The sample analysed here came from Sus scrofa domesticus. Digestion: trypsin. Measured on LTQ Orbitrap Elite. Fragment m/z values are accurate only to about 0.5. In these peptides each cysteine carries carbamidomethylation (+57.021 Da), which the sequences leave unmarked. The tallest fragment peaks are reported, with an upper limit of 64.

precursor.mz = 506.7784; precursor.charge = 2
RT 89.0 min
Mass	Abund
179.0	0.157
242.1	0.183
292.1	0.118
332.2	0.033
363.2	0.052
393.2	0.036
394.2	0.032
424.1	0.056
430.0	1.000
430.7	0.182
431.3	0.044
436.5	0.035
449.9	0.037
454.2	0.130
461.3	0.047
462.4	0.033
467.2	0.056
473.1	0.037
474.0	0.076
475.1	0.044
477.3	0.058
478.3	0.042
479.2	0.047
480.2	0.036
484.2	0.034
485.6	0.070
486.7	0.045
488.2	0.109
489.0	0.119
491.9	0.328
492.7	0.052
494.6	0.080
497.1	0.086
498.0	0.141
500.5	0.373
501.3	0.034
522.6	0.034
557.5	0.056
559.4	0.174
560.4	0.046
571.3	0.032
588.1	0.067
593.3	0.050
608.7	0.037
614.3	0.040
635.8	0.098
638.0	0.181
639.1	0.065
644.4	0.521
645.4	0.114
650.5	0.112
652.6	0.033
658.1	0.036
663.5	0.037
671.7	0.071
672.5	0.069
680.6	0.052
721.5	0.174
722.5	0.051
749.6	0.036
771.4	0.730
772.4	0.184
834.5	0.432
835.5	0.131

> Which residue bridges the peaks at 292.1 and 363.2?
The gap amounts to 71.1; the matching residue is alanine (A) at residue mass 71.0.

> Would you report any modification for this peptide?
No, there is none to report.

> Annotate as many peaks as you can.
771.4 [y7]; 834.5 [b8]; 772.4 [y7 M+1]; 242.1 [b2]; 559.4 [y5]; 721.5 [b7]; 179.0 [y1]; 498.0 [precursor-H2O++]; 835.5 [b8 M+1]; 454.2 [b4]; 292.1 [y2]; 650.5 [b6]; 363.2 [y3]; 722.5 [b7 M+1]; 560.4 [y5 M+1]

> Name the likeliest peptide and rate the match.
LKPDPVALC
Estimated confidence: very high